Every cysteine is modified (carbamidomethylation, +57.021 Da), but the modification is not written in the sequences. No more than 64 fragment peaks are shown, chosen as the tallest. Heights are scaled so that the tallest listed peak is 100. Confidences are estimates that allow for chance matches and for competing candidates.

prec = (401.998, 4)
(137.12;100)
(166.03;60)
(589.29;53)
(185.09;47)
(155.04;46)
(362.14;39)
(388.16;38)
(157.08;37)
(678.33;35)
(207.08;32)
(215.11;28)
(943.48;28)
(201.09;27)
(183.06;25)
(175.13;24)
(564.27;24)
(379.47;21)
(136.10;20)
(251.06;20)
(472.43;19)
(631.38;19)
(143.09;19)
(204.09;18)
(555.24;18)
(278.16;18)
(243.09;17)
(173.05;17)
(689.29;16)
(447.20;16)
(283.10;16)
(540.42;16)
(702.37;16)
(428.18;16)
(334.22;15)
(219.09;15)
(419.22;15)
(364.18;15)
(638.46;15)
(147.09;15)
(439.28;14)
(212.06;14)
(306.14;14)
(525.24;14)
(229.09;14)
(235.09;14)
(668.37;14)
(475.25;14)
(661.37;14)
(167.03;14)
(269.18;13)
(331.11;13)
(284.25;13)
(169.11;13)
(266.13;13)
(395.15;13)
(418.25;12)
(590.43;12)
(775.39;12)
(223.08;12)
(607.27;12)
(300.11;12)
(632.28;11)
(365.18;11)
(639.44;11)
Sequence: ALEVIK(+8)PAHILQEK(+8)
Confidence in the match: near certain
Modifications: a heavy SILAC label on K6 and a heavy SILAC label on K14 | Elemental formula: C61[13C]12H125N15[15N]4O20 | Cleavages seen: 8 of 13 | Species: Homo sapiens | Neutral mass: 1603.963 Da | Stretches of unproven order: A1-L2, E3-I5, P7-A8, L11-Q12
Assignments:
(137.12;100) y1-H2O
(166.03;60) ?
(589.29;53) ?
(185.09;47) b2
(155.04;46) y1
(362.14;39) ?
(388.16;38) y6++
(157.08;37) a2
(678.33;35) ?
(207.08;32) b4++ or y3++
(215.11;28) ?
(943.48;28) y8
(201.09;27) ?
(183.06;25) ?
(175.13;24) ?
(564.27;24) ?
(379.47;21) ?
(136.10;20) ?
(251.06;20) ?
(472.43;19) y8++
(631.38;19) ?
(143.09;19) ?
(204.09;18) ?
(555.24;18) ?
(278.16;18) ?
(243.09;17) ?
(173.05;17) ?
(689.29;16) ?
(447.20;16) ?
(283.10;16) ?
(540.42;16) y9++
(702.37;16) ?
(428.18;16) ?
(334.22;15) ?
(219.09;15) ?
(419.22;15) ?
(364.18;15) ?
(638.46;15) y5
(147.09;15) ?
(439.28;14) ?
(212.06;14) ?
(306.14;14) ?
(525.24;14) y4
(229.09;14) ?
(235.09;14) ?
(668.37;14) ?
(475.25;14) ?
(661.37;14) b12++
(167.03;14) ?
(269.18;13) ?
(331.11;13) ?
(284.25;13) ?
(169.11;13) ?
(266.13;13) y2-H2O
(395.15;13) b4-H2O or y3-NH3
(418.25;12) ?
(590.43;12) ?
(775.39;12) y6
(223.08;12) ?
(607.27;12) ?
(300.11;12) ?
(632.28;11) ?
(365.18;11) ?
(639.44;11) ?

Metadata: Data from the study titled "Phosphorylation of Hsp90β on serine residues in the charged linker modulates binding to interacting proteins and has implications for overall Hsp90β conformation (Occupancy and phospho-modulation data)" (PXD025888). The sample derives from Homo sapiens. Data acquired on Orbitrap Fusion. Fragment tolerance: 0.5 m/z.